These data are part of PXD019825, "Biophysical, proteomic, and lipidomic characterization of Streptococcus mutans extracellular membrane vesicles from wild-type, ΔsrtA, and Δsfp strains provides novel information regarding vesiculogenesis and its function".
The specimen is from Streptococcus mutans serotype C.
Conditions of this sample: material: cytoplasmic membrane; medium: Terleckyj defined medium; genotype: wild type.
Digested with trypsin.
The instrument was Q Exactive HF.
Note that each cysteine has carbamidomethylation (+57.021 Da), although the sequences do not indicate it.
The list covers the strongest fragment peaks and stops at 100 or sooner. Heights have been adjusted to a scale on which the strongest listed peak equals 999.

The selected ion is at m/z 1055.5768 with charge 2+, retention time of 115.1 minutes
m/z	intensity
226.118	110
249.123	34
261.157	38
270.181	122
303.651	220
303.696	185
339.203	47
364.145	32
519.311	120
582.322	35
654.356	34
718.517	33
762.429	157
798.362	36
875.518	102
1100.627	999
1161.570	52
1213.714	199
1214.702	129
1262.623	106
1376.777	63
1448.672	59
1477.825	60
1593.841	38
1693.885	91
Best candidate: VGLFTDTYLPQISGVATSIK
Conf.: 0.90
Mods: none | Chemical formula: C97H156N22O30 | Theoretical neutral mass: 2109.1358 Da | Share of listed intensity explained: 70% | Bond coverage: 9 of 19 | Protein: Glycosyltransferase family 4 protein (IGS65_000795, A0AAX1K3J6) | Organism: Streptococcus mutans | Observed mass: 2109.139 Da
Peaks accounted for: PQ internal = 226.118; FT internal = 249.123; LF internal = 261.157; b3 = 270.181; LPQ internal = 339.203; y5 = 519.311; PQISGV internal = 582.322; y8 = 762.429; y9 = 875.518; y11 = 1100.627; y12 = 1213.714; y13 = 1376.777; y14 = 1477.825; y16 = 1693.885